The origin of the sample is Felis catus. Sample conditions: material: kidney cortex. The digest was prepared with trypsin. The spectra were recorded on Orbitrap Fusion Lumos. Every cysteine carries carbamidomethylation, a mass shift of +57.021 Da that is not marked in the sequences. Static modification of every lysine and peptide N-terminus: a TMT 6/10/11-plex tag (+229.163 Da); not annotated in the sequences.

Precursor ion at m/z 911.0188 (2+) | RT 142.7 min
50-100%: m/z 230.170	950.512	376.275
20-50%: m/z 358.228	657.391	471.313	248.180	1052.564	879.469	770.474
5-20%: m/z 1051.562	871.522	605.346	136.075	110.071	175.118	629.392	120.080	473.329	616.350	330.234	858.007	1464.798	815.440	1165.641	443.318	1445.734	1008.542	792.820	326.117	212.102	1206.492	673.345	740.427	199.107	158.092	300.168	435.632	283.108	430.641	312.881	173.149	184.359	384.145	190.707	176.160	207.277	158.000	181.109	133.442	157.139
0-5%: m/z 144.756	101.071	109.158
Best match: QLWITPFTGGDK
P(correct): 99%
Modified residues: only the fixed ones
Elemental formula: C80[13C]8H135N17[15N]2O22
Precursor error: -0.4 ppm
Intensity explained: 60%
Bonds covered: 7 of 11
Neutral mass: 1820.023 Da
Stretches of unproven order: P6-T8, G9-D11
Peak identities: 101.071 imm Q, 120.080 imm F, 199.107 int TP, 230.170 tag ion, 300.168 int LW, 330.234 a1, 358.228 b1, 376.275 y1, 443.318 a2, 471.313 b2, 605.346 y4, 629.392 a3, 657.391 b3, 770.474 b4, 871.522 b5, 950.512 y7, 1051.562 y8, 1052.564 y8 13C